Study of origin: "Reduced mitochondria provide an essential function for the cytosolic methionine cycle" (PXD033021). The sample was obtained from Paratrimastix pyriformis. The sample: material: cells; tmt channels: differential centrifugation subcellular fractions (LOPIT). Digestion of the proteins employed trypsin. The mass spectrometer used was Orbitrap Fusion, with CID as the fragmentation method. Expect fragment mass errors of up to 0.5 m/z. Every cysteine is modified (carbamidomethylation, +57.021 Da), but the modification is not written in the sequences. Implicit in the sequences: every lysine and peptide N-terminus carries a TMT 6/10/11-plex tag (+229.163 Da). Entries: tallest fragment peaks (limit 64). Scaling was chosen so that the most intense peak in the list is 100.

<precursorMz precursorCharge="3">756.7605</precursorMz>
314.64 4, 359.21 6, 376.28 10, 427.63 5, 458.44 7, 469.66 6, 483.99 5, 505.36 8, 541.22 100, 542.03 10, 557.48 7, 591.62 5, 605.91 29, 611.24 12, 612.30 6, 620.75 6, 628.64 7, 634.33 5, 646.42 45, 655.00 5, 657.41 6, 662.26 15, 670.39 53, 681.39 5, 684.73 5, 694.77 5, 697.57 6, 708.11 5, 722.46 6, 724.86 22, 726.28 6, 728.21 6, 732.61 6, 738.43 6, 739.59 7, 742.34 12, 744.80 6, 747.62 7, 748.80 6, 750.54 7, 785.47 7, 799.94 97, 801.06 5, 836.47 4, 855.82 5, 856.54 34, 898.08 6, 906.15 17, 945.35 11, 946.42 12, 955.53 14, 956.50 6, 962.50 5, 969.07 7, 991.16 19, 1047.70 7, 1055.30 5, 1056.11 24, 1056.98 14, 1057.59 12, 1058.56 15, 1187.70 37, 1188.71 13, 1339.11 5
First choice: ELRPQLDELCDIVLGIR
Confidence in the match: 0.99
Close rivals: none in contention
Mods: only the fixed ones; Share of listed intensity explained: 63%; Backbone bonds with an ion: 12 of 16; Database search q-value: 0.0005; Protein: Cilia- and flagella-associated protein 206 (PAPYR_5537, A0ABQ8UH55); Protein's organism: Paratrimastix pyriformis; Precursor neutral mass: 2267.260 Da; Order taken from the database: L2-R3, P4-D7
Ion assignments: {"458.44": "y4", "557.48": "y5", "670.39": "y6", "785.47": "y7", "945.35": "y8", "1058.56": "y9", "1187.70": "y10", "955.53": "y16^2+", "359.21": "b1", "314.64": "b3^2+", "541.22": "b7^2+", "605.91": "b8^2+", "662.26": "b9^2+", "742.34": "b10^2+", "799.94": "b11^2+", "856.54": "b12^2+", "906.15": "b13^2+", "962.50": "b14^2+", "991.16": "b15^2+", "1047.70": "b16^2+", "946.42": "y16-H2O^2+", "611.24": "b3-NH3", "836.47": "b5-NH3", "612.30": "b3-NH3 iso1", "1188.71": "y10 iso1"}